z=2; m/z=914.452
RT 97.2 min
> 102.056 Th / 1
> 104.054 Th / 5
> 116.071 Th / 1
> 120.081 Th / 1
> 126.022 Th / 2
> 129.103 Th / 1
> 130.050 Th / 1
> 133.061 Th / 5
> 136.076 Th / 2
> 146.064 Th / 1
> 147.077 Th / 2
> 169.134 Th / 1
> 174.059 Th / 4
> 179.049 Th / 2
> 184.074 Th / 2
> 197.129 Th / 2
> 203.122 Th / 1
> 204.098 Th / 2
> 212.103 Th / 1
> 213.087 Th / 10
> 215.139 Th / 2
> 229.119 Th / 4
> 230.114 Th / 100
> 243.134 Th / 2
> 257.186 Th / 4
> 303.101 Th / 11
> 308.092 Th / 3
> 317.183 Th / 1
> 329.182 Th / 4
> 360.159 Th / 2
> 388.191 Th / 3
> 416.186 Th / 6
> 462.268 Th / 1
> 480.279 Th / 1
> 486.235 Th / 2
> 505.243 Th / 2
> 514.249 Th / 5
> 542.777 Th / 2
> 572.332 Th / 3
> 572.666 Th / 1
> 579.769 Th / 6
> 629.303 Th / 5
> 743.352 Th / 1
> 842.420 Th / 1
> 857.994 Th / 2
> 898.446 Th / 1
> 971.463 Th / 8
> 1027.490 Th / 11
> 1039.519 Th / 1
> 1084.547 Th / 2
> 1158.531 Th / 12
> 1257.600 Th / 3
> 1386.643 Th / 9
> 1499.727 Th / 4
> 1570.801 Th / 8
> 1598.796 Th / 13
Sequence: [Acetyl]-MEIPRQTEMVELVPN 99%
Formula: C78H130N20O26S2 | Calculated mass: 1826.8907 Da | Matched intensity: 83% | Cleavages seen: 11 of 14 | Protein: Sodium-coupled neutral amino acid transporter 3 (Slc38a3, Q9DCP2)
Fragment matches: [(102.056, "E immonium"), (104.054, "M immonium"), (133.061, "y1"), (146.064, "a1"), (169.134, "internal VP-CO"), (174.059, "b1"), (197.129, "internal VP"), (212.103, "y2-H2O"), (213.087, "y2-NH3"), (215.139, "internal EI-CO"), (229.119, "internal VE"), (230.114, "y2"), (243.134, "internal EI"), (303.101, "b2"), (329.182, "y3"), (360.159, "internal EMV"), (388.191, "a3"), (416.186, "b3"), (505.243, "b8-H2O++"), (514.249, "b8++"), (579.769, "b9++"), (629.303, "b10++"), (743.352, "internal PRQTEM"), (898.446, "b7"), (1027.490, "b8"), (1158.531, "b9"), (1257.600, "b10"), (1386.643, "b11"), (1499.727, "b12"), (1570.801, "a13"), (1598.796, "b13")]

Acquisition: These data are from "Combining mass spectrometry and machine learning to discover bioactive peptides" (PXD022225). Sample origin: Mus musculus. Sample conditions: material: liver; strain: C57BL/KS; genotype: Lepr db/+; health: lean control; time: age 15 weeks. Was there a digestion step? No, the peptides were measured without protease treatment. The fragmentation method was HCD.